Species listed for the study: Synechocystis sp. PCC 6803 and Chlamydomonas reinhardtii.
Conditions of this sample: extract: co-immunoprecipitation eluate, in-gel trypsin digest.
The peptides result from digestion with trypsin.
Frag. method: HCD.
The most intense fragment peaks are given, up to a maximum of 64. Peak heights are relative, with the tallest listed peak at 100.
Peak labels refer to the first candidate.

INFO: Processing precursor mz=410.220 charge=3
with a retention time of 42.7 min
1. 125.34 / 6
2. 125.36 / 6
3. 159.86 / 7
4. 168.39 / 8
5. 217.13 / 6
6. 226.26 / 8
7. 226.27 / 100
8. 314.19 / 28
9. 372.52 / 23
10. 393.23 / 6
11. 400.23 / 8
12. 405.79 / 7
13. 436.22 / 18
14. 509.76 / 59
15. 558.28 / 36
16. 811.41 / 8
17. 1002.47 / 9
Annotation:
314.19  y5 2+
372.52  y9 3+
400.23  y3
436.22  y7 2+
509.76  y8 2+
558.28  y9 2+
811.41  b7-H2O
Assignment: LPFEDARPQR (near certain, 99%)
Modified residues: none
Calculated mass: 1227.6360 Da
Bond coverage: 5 of 9
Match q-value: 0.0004
From protein: Large ribosomal subunit protein bL28c (CHLRE_06g265800v5, A8HWS8)
Location: 110-119
Protein's organism: Chlamydomonas reinhardtii
Neutral mass: 1227.638 Da